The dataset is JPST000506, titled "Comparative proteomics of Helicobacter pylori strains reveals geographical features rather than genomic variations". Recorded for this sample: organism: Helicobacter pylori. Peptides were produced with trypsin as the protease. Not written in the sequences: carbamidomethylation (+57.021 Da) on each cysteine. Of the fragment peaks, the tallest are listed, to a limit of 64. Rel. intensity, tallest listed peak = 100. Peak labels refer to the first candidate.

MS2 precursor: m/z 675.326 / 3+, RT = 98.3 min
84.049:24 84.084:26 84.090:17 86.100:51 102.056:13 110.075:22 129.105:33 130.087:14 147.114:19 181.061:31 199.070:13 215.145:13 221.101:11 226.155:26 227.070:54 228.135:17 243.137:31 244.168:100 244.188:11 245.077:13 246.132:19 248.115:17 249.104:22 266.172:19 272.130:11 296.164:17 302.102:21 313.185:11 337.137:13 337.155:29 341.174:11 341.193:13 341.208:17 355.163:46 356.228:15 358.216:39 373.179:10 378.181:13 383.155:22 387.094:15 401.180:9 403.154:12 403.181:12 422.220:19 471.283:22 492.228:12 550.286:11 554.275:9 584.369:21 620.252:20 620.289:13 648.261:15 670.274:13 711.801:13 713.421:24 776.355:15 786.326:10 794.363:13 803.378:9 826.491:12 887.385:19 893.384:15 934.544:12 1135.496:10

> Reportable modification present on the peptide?
Modifications to report: none.

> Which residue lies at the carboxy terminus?
Lysine, i.e. K.

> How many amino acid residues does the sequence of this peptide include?
The peptide has 17 residues.

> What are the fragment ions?
147.114 y1
244.168 y2
358.216 y3
471.283 y4
584.369 y5
713.421 y6
826.491 y7
245.077 b2
302.102 b3
401.180 b4
794.363 b7
129.105 y1-H2O
130.087 y1-NH3
226.155 y2-H2O
341.174 y3-NH3
803.378 y13-H2O++
227.070 b2-H2O
383.155 b4-H2O
648.261 b6-H2O
776.355 b7-H2O
711.801 b12-H2O++
102.056 a1
373.179 a4
422.220 int. GVQH

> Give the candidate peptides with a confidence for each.
EDGVQHKEDCLEIINPK
Est. probability: 99%

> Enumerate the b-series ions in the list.
b2, b3, b4 and b7.

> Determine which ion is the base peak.
m/z 244.168 is labelled y2, which refers to the last 2 residues (PK), charge 1+.